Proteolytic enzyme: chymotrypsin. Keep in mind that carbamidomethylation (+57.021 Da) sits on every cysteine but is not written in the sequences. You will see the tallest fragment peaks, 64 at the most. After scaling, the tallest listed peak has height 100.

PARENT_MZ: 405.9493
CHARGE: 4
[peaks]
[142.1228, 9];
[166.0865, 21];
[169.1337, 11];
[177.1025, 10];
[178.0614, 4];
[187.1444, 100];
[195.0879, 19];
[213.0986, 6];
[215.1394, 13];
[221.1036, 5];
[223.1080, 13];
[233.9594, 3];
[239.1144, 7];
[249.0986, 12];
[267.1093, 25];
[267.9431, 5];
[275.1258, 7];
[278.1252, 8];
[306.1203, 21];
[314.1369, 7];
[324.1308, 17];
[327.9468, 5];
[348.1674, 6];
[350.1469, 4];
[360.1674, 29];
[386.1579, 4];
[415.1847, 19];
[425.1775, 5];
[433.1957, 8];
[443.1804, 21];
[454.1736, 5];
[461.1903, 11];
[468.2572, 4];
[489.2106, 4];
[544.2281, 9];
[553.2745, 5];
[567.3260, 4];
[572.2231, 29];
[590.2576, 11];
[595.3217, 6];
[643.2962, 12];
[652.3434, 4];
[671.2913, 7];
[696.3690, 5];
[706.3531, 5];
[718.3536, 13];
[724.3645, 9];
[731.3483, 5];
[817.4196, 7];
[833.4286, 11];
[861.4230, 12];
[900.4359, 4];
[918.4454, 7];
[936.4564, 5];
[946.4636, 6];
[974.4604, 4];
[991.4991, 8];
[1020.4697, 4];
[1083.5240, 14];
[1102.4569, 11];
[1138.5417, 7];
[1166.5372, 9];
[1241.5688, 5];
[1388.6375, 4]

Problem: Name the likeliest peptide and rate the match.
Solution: TIEGHHEVKTEHGF [high, 99%]

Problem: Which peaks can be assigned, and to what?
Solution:
y1	166.0865
a2	187.1444
b2	215.1394
y2	223.1080
int EGH-H2O	306.1203
int EGH	324.1308
y3	360.1674
int TEHG	425.1775
int EGHH	461.1903
y4	489.2106
y5	590.2576
y6	718.3536
y7	817.4196
y8	946.4636
y9	1083.5240
y12-H2O	1388.6375

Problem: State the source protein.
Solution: Stress-induced protein 1 (sip-1, Q20363), residues 77 to 90.